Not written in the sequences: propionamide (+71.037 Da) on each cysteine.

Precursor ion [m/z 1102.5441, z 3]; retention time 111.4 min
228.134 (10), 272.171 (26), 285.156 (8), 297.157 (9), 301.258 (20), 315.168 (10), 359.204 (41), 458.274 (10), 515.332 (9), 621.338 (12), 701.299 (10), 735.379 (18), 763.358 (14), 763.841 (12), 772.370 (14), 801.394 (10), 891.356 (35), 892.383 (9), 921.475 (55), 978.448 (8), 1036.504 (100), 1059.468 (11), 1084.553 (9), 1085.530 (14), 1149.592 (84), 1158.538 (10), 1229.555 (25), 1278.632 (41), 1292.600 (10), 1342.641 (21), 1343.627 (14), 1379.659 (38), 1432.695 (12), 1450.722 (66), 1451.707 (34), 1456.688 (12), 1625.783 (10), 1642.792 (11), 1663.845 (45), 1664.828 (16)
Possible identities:
1. AAEYM(ox)THAPLGALNSVGGVATEIN(deam)SVNYVSPR (95%)
Elemental formula: C143H225N39O49S; Theoretical neutral mass: 3304.6034 Da; Bonds covered: 18 of 31; Order taken from the database: A1-A8, P9-G11, G17-V19, S25-V26, P31-R32
Peak assignments: y2 (272.171) | y3 (359.204) | y4 (458.274) | y5 (621.338) | y6 (735.379) | y8 (921.475) | y9 (1036.504) | y10 (1149.592) | y11 (1278.632) | y12 (1379.659) | y13 (1450.722) | y16 (1663.845) | b8 (891.356) | b11 (1158.538) | b12 (1229.555) | b13 (1342.641) | b14 (1456.688) | b15^2 (772.370) | b16 (1642.792) | y13-H2O (1432.695) | b15-H2O^2 (763.358) | b15-NH3^2 (763.841) | b16-NH3 (1625.783) | internal-LN (228.134) | internal-GGVA (285.156) | internal-LNS-H2O (297.157) | internal-LNS (315.168)

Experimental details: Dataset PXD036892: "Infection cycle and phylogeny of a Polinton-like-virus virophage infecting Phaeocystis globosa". Sample conditions: method: Q Exactive HF. The sample was digested using trypsin. Frag. method: HCD.